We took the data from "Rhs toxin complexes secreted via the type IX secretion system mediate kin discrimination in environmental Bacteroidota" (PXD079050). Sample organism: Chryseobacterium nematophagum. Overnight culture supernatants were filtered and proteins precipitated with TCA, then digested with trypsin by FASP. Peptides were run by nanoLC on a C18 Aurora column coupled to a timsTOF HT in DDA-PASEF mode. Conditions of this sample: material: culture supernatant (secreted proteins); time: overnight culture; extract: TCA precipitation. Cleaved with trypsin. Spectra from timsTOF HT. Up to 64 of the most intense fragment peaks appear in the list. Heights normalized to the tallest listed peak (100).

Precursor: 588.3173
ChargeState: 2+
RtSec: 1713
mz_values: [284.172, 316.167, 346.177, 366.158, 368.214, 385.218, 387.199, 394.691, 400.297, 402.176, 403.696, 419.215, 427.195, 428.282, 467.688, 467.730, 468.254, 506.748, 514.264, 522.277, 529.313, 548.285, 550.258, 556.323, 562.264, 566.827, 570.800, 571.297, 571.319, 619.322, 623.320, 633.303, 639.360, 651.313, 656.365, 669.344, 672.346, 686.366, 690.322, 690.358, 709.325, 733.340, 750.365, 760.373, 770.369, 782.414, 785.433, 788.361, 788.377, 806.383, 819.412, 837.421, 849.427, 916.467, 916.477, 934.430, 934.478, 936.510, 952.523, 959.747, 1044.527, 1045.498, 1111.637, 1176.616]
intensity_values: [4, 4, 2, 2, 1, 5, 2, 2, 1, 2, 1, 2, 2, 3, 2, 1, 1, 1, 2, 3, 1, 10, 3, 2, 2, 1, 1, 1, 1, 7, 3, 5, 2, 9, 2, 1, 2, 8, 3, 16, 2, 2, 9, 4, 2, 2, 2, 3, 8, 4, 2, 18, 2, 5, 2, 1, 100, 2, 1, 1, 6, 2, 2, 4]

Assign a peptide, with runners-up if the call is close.
1. IQPFAAYTHK	secure

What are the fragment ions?
284.172 y2, 316.167 int. PFA, 385.218 y3, 402.176 int. YTH, 419.215 y7++, 468.254 b4-H2O, 506.748 b9-NH3++, 548.285 y4, 619.322 y5, 651.313 int. PFAAYT, 672.346 y6-H2O, 690.358 y6, 819.412 y7-H2O, 837.421 y7, 916.467 y8-H2O, 934.478 y8, 1044.527 y9-H2O, 1045.498 y9-NH3

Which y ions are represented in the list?
y2, y3, y4, y5, y6, y7 and y8.

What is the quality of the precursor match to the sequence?
The mass error is +5.6 ppm, as the calculated m/z is 588.3140.

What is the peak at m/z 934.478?
m/z 934.478 is y8: the last 8 residues (PFAAYTHK), charge 1+.

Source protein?
Porin (D1632_09440, A0A3M7LCQ2), residues 392 to 401 (shared; other genes: 1).